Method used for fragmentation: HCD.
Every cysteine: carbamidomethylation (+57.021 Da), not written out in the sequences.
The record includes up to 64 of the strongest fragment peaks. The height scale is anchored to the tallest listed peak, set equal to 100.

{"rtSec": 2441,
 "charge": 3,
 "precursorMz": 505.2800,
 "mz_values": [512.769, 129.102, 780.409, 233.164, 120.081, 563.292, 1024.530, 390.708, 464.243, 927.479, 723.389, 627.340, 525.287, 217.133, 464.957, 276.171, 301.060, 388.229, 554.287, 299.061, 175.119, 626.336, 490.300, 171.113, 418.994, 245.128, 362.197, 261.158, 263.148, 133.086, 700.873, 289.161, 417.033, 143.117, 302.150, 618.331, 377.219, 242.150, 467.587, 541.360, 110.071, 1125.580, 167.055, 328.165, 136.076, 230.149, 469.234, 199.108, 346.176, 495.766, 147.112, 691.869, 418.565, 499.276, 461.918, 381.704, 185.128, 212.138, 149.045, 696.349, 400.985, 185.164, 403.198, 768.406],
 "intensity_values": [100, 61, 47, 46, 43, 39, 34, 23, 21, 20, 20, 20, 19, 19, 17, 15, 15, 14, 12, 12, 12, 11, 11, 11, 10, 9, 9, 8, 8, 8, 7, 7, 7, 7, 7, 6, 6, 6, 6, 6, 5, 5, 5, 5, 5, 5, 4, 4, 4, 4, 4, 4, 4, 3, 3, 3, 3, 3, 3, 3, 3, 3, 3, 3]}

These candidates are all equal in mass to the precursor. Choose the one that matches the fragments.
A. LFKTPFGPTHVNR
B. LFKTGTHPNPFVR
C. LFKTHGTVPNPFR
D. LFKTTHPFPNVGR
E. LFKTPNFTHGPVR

Choice A, LFKTPFGPTHVNR. Number of matched b and y ions: 20 for A, 9 for B, 9 for C, 9 for D and 11 for E.

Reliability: confident
Ions assigned:
imm(H) 110.071
imm(F) 120.081
int. TP-CO 171.113
y(1) 175.119
int. TP 199.108
int. KT-H2O 212.138
int. PF-CO 217.133
int. KT 230.149
a(2) 233.164
int. PF 245.128
b(2) 261.158
y(4)^2 263.148
int. FK 276.171
y(2) 289.161
int. PFG 302.150
int. TPF-H2O 328.165
int. TPF 346.176
y(6)^2 362.197
int. FKT 377.219
y(7)-H2O^2 381.704
y(3) 388.229
y(7)^2 390.708
int. TPFG 403.198
y(11)^3 418.565
y(8)^2 464.243
y(12)^3 467.587
b(4) 490.300
parent-H2O^3 499.276
y(9)^2 512.769
y(4) 525.287
y(10)-H2O^2 554.287
y(10)^2 563.292
y(11)-H2O^2 618.331
y(5) 626.336
y(11)^2 627.340
y(12)-H2O^2 691.869
y(12)^2 700.873
y(6) 723.389
y(7) 780.409
y(8) 927.479
y(9) 1024.530
y(10) 1125.580